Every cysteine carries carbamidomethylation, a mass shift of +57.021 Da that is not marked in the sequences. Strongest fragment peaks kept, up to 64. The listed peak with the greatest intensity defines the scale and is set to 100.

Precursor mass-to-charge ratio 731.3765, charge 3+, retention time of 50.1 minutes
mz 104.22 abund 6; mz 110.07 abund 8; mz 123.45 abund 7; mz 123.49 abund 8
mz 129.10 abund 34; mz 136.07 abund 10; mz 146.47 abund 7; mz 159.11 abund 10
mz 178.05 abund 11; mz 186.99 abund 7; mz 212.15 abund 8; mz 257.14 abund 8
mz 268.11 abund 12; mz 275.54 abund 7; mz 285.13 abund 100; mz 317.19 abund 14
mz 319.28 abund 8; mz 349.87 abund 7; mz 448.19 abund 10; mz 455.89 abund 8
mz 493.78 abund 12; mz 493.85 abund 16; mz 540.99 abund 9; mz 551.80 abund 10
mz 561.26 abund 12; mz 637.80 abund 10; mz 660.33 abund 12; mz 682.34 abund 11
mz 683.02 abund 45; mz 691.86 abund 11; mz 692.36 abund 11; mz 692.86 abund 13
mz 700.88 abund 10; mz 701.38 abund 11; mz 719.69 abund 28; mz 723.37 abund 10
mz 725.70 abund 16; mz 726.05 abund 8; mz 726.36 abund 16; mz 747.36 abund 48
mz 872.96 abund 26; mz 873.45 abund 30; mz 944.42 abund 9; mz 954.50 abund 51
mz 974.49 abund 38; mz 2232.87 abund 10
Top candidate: FHYKTDQGIKNLSVEDAAR
Est. probability: 99%
Elemental formula: C96H150N28O31; Calculated monoisotopic mass: 2191.1022 Da; Share of listed intensity explained: 54%; Backbone bonds with an ion: 9 of 18; Measured neutral mass: 2191.108 Da; Residues whose order the peaks leave open: F1-H2, K4-D6, Q7-I9, N11-L12, E15-D16, A17-R19
Peaks accounted for: 285.13: b2, 954.50: y17^2, 747.36: y7, 974.49: y9, 872.96: y16^2, 725.70: precursor-17^3, 317.19: y3, 692.86: y13-17^2+i, 561.26: y5, 660.33: y6, 692.36: y13-17^2, 701.38: y13^2+i, 700.88: y13^2, 136.07: Y immonium, 551.80: y10^2, 448.19: b3, 723.37: b12^2, 110.07: H immonium, 257.14: a2

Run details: Sample: Homo sapiens. Conditions of this sample: clinical group: acute myeloid leukemia; method: Q Exactive LC-MS/MS. Digest: trypsin. For these spectra the fragmentation method was HCD.